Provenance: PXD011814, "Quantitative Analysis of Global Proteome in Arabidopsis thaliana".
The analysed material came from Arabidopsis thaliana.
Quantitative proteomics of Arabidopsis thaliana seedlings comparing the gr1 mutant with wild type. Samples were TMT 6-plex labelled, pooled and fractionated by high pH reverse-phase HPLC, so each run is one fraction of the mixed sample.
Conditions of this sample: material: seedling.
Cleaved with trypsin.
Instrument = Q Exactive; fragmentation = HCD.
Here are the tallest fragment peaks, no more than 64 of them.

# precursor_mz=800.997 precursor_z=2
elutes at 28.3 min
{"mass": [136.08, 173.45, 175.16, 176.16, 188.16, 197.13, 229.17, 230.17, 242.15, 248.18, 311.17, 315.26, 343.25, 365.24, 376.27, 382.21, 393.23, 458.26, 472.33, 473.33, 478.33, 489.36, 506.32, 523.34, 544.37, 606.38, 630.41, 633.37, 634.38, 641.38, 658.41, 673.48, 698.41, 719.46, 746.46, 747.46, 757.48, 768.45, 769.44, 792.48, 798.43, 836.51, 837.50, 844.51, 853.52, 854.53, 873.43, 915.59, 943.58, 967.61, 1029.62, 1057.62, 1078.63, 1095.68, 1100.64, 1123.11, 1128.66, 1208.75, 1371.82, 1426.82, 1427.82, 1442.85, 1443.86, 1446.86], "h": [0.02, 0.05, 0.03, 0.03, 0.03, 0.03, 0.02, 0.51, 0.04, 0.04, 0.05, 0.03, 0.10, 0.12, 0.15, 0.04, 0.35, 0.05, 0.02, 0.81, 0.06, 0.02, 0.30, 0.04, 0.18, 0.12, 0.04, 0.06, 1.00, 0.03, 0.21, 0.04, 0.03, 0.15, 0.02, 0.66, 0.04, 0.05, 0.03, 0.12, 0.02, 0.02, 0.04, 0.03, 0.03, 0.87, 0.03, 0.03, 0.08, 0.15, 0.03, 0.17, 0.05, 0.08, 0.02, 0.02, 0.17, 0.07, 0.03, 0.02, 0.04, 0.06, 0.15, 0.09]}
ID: [+229.1629]-YLQLPVNAPK[+229.1629] 99%
PTMs: a TMT 6/10/11-plex tag on the N-terminus and a TMT 6/10/11-plex tag on K10
Calculated monoisotopic mass: 1599.9754 Da
Bond coverage: 9 of 9
Order taken from the database: none
Matched peaks:
* 136.08 = immonium Y
* 197.13 = internal-PV
* 230.17 = cleaved tag
* 242.15 = internal-LQ
* 311.17 = internal-PVN
* 365.24 = a1
* 376.27 = y1
* 382.21 = internal-PVNA
* 393.23 = b1
* 473.33 = y2
* 478.33 = a2
* 506.32 = b2
* 544.37 = y3
* 606.38 = a3
* 634.38 = b3
* 641.38 = y4-17
* 658.41 = y4
* 719.46 = a4
* 747.46 = b4
* 757.48 = y5
* 792.48 = prec-17(2+)
* 837.50 = y6-17
* 844.51 = b5
* 854.53 = y6
* 915.59 = a6
* 943.58 = b6
* 967.61 = y7
* 1029.62 = a7
* 1057.62 = b7
* 1095.68 = y8
* 1128.66 = b8
* 1208.75 = y9